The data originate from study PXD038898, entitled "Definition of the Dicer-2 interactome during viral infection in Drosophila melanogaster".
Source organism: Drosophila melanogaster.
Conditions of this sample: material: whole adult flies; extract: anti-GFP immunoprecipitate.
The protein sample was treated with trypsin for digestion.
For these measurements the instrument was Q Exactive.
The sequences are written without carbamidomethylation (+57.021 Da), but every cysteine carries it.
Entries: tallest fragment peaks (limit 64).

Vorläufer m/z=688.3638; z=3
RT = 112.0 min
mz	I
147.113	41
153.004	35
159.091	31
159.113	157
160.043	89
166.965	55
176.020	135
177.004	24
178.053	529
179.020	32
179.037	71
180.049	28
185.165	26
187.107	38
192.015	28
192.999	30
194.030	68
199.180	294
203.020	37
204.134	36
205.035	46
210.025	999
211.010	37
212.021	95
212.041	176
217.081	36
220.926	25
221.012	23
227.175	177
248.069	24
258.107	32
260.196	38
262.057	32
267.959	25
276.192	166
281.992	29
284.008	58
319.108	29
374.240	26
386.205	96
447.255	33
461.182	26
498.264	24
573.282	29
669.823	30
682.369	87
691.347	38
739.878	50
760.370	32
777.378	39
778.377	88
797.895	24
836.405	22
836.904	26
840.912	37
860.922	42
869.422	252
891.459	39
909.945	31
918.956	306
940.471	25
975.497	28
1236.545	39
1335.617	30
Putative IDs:
#1 LLVGSDDYGRDLTGVQNLK 0.99
Mods: none | Molecular formula: C89H147N25O31 | Calculated monoisotopic mass: 2062.0695 Da | Error: +0.0 ppm | Share of listed intensity explained: 28% | Backbone bonds with an ion: 9 of 18 | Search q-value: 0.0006 | Source protein: Spectrin alpha chain (alpha-Spec, P13395) | Position in protein: 1733-1751 | Species: Drosophila melanogaster | Measured neutral mass: 2062.070 Da | Order not fixed by the main ion series: S5-D6, Y8-Q16
Marked peaks:
147.113,y1
199.180,a2
227.175,b2
260.196,y2
374.240,y3
386.205,TGVQ internal
682.369,y12(2+)
739.878,y13(2+)
836.904,b16-17(2+)
840.912,y15(2+)
869.422,y16(2+)
909.945,y17-18(2+)
918.956,y17(2+)
975.497,y18(2+)